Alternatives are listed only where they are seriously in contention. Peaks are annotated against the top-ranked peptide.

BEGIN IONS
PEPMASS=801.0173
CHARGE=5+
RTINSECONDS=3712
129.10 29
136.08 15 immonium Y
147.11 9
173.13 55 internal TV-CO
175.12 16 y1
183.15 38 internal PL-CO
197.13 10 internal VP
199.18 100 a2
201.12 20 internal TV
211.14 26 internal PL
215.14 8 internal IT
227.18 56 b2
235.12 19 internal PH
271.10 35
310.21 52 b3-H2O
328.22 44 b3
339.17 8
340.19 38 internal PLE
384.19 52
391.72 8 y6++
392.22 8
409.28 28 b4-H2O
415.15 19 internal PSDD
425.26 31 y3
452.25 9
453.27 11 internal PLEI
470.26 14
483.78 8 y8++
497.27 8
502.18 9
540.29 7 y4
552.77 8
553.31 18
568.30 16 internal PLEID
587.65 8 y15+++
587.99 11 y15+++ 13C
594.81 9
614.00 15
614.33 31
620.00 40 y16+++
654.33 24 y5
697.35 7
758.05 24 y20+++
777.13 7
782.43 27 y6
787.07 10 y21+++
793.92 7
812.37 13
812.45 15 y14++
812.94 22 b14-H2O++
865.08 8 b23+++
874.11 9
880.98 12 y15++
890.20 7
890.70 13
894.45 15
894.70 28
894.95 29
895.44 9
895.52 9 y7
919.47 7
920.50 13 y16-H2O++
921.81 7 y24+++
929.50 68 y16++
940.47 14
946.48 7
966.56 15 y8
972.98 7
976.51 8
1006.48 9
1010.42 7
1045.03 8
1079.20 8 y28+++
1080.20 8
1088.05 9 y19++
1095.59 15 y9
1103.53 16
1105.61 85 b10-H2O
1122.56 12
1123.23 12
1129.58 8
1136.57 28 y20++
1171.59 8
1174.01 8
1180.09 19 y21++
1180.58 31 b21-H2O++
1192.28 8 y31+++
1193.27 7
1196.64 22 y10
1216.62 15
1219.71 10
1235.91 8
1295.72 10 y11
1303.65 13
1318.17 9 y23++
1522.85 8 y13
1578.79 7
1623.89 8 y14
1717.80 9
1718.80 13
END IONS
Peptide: LITVPLEIDEDKYISPSDDPHTNLVTEAIKNDHLR (prob. 99%)
Precursor error: +1.8 ppm
Protein: Intraflagellar transport protein 88 homolog (IFT88, Q13099)
Location: 331-365
Precursor neutral mass: 4000.050 Da
Order not fixed by the main ion series: P5-E7, I8-D11, Y13-I14, S17-D19, H33-L34

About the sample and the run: In terms of species, the sample is from Homo sapiens. Sample details: clinical group: histologically normal; time: fetal; material: ovary; extract: basic reversed-phase peptide fractionation; method: basic reversed-phase fractionation, LTQ Orbitrap Elite; fraction: 18. The protein sample was treated with trypsin for digestion. Fragmentation was carried out by HCD.